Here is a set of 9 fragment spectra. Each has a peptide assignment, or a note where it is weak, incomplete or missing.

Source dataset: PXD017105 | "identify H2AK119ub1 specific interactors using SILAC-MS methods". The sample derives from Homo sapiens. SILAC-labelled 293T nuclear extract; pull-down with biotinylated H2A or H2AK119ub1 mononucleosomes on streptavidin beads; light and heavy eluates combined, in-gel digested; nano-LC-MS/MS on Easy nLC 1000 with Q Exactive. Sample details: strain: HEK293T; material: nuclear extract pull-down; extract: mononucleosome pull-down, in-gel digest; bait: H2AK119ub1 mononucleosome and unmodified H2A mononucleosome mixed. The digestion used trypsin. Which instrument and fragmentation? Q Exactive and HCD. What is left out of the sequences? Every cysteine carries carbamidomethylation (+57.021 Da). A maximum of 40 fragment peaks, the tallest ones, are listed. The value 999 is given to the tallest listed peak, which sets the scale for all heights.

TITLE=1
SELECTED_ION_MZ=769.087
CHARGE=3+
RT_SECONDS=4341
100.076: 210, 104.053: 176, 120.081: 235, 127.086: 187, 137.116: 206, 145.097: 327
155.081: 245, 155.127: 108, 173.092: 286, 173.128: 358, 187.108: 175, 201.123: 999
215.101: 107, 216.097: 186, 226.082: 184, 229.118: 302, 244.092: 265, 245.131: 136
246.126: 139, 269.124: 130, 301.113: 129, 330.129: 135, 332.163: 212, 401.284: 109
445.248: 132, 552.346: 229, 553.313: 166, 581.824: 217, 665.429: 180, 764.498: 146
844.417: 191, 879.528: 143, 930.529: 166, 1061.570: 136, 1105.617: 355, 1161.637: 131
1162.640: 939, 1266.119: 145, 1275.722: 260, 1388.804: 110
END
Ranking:
  ATNEGLSLMLIGPEDVINFK(+8)K(+8) (confidence 0.99)
Mods: a heavy SILAC label on K20 and a heavy SILAC label on K21 | Protein: ATP-dependent RNA helicase DDX24 (DDX24, Q9GZR7)
Peak labels: int LS 201.12, y(10) 1162.64, int LS-CO 173.13, y(9) 1105.62, a(2) 145.10, b(2) 173.09, int NE 244.09, y(11) 1275.72, b(2)-H2O 155.08, imm. F 120.08, y(4) 552.35, y(10)²⁺ 581.82, int SLM 332.16, y(1)-H2O 137.12, int TN 216.10, int NE-H2O 226.08, y(5) 665.43, imm. M 104.05, int DV-CO 187.11, y(9)²⁺ 553.31, y(6) 764.50, y(7) 879.53, int LM 245.13, int LSLM 445.25, b(3)-H2O 269.12, int NEG 301.11, y(12) 1388.80, y(1) 155.13, int DV 215.10

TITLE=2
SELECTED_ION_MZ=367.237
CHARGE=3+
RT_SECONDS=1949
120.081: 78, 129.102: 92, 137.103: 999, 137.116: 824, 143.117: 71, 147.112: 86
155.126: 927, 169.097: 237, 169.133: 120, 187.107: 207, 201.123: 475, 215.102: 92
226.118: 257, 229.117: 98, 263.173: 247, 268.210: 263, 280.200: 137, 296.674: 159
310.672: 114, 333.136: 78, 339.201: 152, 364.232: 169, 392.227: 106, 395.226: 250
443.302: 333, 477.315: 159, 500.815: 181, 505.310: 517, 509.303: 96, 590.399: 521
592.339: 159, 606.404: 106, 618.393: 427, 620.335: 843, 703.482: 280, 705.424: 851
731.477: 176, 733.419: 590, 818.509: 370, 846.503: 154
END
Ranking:
  VDIR(+10)PQLLK(+8) (confidence 0.99)
Mods: a heavy SILAC label on R4 and a heavy SILAC label on K9 | Protein: Heterochromatin protein 1-binding protein 3 (HP1BP3, Q5SSJ5)
Peak labels: y(1) 155.13, y(1)-H2O 137.12, y(7)²⁺ 443.30, y(2) 268.21, a(2) 187.11, y(8)²⁺ 500.82, y(5) 606.40, b(2) 215.10

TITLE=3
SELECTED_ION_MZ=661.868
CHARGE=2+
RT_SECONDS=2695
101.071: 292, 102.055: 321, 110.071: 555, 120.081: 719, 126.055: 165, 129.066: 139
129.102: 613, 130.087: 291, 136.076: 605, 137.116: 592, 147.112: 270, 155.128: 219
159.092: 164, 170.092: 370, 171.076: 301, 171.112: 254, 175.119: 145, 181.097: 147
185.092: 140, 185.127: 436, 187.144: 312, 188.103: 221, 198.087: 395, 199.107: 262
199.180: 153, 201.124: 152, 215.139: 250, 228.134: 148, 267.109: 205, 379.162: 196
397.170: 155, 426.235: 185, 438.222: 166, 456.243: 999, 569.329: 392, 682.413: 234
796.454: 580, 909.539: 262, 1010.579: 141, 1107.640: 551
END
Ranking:
  QSPTLNLLPSSR(+10) (confidence 0.99)
Mods: a heavy SILAC label on R12 | Protein: Ubinuclein-2 (UBN2, Q6ZU65)
Peak labels: y(4) 456.24, y(7) 796.45, y(10) 1107.64, y(1) 185.13, b(2)-H2O 198.09, y(5) 569.33, a(1) 101.07, y(8) 909.54, y(6) 682.41, a(2) 188.10, int PTLN 426.24, b(4)-NH3 397.17, y(9) 1010.58

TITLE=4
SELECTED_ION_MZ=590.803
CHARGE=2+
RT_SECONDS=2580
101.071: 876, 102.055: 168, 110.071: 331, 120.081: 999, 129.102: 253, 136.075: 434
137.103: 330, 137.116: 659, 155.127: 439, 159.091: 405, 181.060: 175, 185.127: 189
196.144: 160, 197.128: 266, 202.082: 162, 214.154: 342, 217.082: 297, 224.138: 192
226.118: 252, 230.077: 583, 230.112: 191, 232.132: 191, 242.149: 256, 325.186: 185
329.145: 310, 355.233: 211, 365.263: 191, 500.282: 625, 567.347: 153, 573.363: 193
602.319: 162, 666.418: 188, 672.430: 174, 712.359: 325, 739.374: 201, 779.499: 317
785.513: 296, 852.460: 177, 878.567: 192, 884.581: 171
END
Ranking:
  NDVLHNFWK(+8) (confidence 0.99)
Mods: a heavy SILAC label on K9 | Protein: TATA box-binding protein-associated factor RNA polymerase I subunit B (TAF1B, Q53T94)
Peak labels: imm. F 120.08, y(1)-H2O 137.12, b(2) 230.08, y(1) 155.13, imm. W 159.09, imm. H 110.07, b(3) 329.15, y(5) 739.37, y(6) 852.46, y(4) 602.32, a(2) 202.08

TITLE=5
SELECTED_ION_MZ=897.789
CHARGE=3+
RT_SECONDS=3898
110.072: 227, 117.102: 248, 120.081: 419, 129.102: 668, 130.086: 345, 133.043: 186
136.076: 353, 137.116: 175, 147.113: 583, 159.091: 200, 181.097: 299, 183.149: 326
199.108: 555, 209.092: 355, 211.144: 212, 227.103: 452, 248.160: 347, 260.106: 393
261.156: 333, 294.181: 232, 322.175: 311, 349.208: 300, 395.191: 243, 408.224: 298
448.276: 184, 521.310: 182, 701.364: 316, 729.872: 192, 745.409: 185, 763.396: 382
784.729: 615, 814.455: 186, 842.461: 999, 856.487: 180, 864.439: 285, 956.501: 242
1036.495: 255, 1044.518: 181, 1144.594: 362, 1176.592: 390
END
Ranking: unassigned

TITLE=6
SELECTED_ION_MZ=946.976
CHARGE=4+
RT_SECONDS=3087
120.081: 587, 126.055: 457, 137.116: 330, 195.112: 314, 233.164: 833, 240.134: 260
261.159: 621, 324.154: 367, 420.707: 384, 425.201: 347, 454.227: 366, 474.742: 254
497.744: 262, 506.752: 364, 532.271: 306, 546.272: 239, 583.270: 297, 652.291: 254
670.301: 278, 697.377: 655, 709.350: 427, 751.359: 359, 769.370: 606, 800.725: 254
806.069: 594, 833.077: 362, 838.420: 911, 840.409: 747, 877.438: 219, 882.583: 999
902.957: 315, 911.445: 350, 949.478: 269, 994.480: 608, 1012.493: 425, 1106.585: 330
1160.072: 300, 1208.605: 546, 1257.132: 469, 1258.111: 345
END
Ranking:
  IFPPETSASVAATPPPSTASAPAAVNSSASADKPLSN(deam)M(ox)K (confidence 0.35)
Peak labels: y(26)³⁺ 838.42, a(2) 233.16, b(2) 261.16, y(25)³⁺ 806.07, imm. F 120.08, y(25)²⁺ 1208.61, y(26)²⁺ 1257.13, y(18)²⁺ 902.96, y(24)²⁺ 1160.07, y(8) 949.48, y(16)³⁺ 546.27

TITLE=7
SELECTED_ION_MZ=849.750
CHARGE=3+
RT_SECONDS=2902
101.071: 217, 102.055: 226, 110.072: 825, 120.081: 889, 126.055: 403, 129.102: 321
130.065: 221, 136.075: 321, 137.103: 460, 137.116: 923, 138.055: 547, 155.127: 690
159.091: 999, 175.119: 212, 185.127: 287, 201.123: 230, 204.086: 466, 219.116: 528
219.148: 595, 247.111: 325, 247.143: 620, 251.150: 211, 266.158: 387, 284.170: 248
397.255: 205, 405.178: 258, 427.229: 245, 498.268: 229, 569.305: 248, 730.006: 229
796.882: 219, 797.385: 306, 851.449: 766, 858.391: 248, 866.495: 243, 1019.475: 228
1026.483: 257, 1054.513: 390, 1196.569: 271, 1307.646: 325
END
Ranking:
  FVIHCNSPVWGADK(+8)CEELLEK(+8) (confidence 0.90)
Mods: a heavy SILAC label on K14 and a heavy SILAC label on K21 | Protein: Core histone macro-H2A.1 (MACROH2A1, O75367)
Peak labels: imm. W 159.09, y(1)-H2O 137.12, imm. F 120.08, imm. H 110.07, y(1) 155.13, b(2) 247.14, a(2) 219.15, b(9) 1054.51, y(2)-H2O 266.16, y(11) 1307.65, b(7) 858.39, y(2) 284.17, y(18)³⁺ 730.01, imm. E 102.06, int IH 251.15, y(3) 397.26

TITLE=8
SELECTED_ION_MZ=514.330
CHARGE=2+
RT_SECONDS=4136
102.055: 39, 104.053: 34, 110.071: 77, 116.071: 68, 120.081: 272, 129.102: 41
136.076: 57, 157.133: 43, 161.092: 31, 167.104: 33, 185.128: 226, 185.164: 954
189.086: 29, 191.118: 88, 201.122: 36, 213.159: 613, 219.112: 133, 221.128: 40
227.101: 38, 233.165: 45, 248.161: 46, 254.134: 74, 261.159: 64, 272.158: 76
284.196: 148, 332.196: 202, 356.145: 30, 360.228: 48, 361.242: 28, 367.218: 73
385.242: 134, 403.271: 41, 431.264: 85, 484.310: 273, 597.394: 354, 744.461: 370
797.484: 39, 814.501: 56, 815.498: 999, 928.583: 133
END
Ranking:
  VLAFLVLSR(+10) (confidence 0.99)
Mods: a heavy SILAC label on R9 | Protein: Nucleolar complex protein 2 homolog (NOC2L, Q9Y3T9)
Peak labels: y(7) 815.50, a(2) 185.16, b(2) 213.16, y(6) 744.46, y(5) 597.39, y(4) 484.31, imm. F 120.08, y(1) 185.13, int LAF 332.20, b(3) 284.20, y(3) 385.24, int AF 219.11, y(8) 928.58, int AF-CO 191.12, b(4) 431.26, y(2) 272.16, int FL 261.16, int FLV 360.23, int FL-CO 233.17, a(4) 403.27, y(7)-H2O 797.48, int LS 201.12

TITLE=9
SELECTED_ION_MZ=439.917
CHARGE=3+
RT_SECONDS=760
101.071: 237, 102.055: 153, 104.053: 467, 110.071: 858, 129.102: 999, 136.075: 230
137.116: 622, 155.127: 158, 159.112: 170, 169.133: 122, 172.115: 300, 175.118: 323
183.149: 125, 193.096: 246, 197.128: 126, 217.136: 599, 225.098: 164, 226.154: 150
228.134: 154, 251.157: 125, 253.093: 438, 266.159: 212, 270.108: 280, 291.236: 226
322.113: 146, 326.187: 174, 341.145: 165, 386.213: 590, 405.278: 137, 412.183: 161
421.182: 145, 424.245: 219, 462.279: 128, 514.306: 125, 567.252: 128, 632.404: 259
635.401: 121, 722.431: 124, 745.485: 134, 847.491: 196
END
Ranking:
  LPGDAAASSSAVK(+8)K(+8) (confidence 0.65)
Peak labels: y(1)-H2O 137.12, y(2) 291.24, y(9)-NH3²⁺ 424.25, y(9)-NH3 847.49, y(1) 155.13, a(2) 183.15, y(7) 722.43, y(6) 635.40